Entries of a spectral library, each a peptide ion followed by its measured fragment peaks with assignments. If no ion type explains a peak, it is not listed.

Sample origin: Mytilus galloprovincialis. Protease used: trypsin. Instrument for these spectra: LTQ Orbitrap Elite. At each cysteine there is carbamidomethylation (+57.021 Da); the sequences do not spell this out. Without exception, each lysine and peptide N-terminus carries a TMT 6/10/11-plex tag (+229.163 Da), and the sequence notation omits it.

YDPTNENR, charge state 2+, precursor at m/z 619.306
102.055	3	immonium E
112.087	5	immonium R-NH3
136.076	6	immonium Y
158.093	7	y1-NH3
175.120	27	y1
230.171	53	tag ion
272.136	13	y2-NH3
289.163	19	y2
295.141	4	int. PTN-H2O
313.151	4	int. PTN
365.240	11	a1
393.234	9	b1
442.195	5	int. PTNE
508.261	63	b2
515.222	6	y4-NH3
532.249	3	y4
556.238	3	int. PTNEN
605.315	4	b3
678.367	4	a4
688.355	4	b4-H2O
706.363	7	b4
712.341	5	y6-H2O
713.323	12	y6-NH3
730.350	100	y6
792.414	4	a5
820.407	8	b5
845.377	3	y7
1237.606	9	p
Match probability: 99%

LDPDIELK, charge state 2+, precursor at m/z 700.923
230.170	100	tag ion
315.259	19	a1
326.171	4	int. PDI
328.114	10	int. DPD
343.254	15	b1
376.276	24	y1
455.214	7	int. PDIE
458.281	64	b2
489.359	14	y2
568.299	2	int. PDIEL
600.389	2	y3-H2O
618.402	11	y3
670.360	30	b4
731.485	13	y4
783.442	4	b5
846.512	3	y5
912.487	12	b6
943.564	35	y6
1025.562	4	b7
1058.588	4	y7
Match probability: 99%

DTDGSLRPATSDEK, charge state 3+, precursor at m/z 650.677
230.170	100	tag ion
345.197	27	b1
376.276	23	y1
505.318	36	y2
561.271	50	b3
618.291	23	b4
620.344	13	y3
677.331	21	a5
687.316	12	b5-H2O
705.325	53	b5
707.376	23	y4
790.413	12	y5-H2O
808.425	21	y5
818.407	12	b6
879.460	14	y6
957.483	30	b7-NH3
974.507	13	b7
976.515	53	y7
1389.755	20	y11
1445.707	30	b12
1605.821	17	y13
1950.013	37	p
Match probability: 99%

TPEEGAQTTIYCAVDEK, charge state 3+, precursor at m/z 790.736
101.071	19	immonium Q
136.076	21	immonium Y
230.171	100	tag ion
303.222	16	a1
331.219	30	b1
376.278	36	y1
505.319	48	y2
620.346	33	y3
686.360	22	b4
743.377	66	b5
786.417	34	a6
814.411	47	b6
942.467	35	b7
Match probability: 99%